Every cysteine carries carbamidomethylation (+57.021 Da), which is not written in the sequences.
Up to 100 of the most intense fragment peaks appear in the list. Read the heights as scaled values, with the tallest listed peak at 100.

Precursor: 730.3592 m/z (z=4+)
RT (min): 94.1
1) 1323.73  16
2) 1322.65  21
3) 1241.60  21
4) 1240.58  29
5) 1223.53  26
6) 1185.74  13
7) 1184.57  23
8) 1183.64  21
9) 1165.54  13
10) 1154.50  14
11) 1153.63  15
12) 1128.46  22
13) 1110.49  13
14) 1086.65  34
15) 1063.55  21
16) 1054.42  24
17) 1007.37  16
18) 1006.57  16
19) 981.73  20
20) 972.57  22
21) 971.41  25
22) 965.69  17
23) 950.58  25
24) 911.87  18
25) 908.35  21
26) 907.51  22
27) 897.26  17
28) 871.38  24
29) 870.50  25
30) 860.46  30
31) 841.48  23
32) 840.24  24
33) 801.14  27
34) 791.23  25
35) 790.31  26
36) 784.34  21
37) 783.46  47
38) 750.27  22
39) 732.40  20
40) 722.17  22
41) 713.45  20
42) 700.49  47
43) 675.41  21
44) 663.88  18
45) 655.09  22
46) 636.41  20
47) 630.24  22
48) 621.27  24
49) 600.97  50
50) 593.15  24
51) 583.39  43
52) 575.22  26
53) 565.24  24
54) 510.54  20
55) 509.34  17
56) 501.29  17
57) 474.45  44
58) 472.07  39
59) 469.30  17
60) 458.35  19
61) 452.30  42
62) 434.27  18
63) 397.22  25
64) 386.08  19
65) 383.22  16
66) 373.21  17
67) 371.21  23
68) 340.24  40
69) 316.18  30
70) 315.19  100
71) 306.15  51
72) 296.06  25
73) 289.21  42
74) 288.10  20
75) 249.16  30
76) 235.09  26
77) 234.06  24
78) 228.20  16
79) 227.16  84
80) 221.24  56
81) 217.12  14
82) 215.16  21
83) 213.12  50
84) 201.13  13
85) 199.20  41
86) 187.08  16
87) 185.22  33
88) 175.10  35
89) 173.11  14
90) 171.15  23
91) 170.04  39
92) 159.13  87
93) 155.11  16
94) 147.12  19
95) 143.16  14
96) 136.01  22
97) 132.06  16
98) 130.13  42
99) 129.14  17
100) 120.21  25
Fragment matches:
m/z 147.12: y1 +K
m/z 315.19: y3 +PA
m/z 452.30: y4 +H
m/z 565.24: y5 +L
m/z 636.41: y6 +A
m/z 783.46: y7 +F
m/z 870.50: y8 +S
m/z 971.41: y9 +T
m/z 1086.65: y10 +D
m/z 1183.64: y11 +P
m/z 129.14: y1-H2O
m/z 130.13: y1-NH3
m/z 201.13: y2-NH3
m/z 434.27: y4-H2O
m/z 1110.49: b8-NH3
m/z 1223.53: b9-NH3
m/z 1322.65: b10-NH3
m/z 306.15: a2
m/z 840.24: y16^2+ or b13^2+
m/z 1240.58: b9 or y12
m/z 120.21: imm(F)
m/z 136.01: imm(Y)
m/z 159.13: imm(W)
m/z 784.34: y7 isotope
m/z 1323.73: b10-NH3 isotope
What it could be: {"WFDTNYHYIVPELGPDTSFALHPAK": 0.99}
Mods: none; Elemental formula: C139H192N32O38; Calculated monoisotopic mass: 2917.4075 Da; Mass error: +0.1 ppm; Cleavages seen: 10 of 24; Protein: 5-methyltetrahydropteroyltriglutamate--homocysteine methyltransferase (metE, A0R6Q9); Protein positions: 130-154; Precursor neutral mass: 2917.408 Da; Order not shown by the fragments: W1-G14, P23-A24

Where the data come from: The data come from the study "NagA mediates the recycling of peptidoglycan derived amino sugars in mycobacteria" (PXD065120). The specimen is from Mycolicibacterium smegmatis. The sample: material: whole cells; medium: Middlebrook 7H9; time: mid-exponential phase (OD600 0.8); genotype: nagA deletion mutant. Protease for the digest: trypsin. The instrument was Orbitrap Fusion. Fragments were measured at unit resolution, so match them within 0.5 m/z.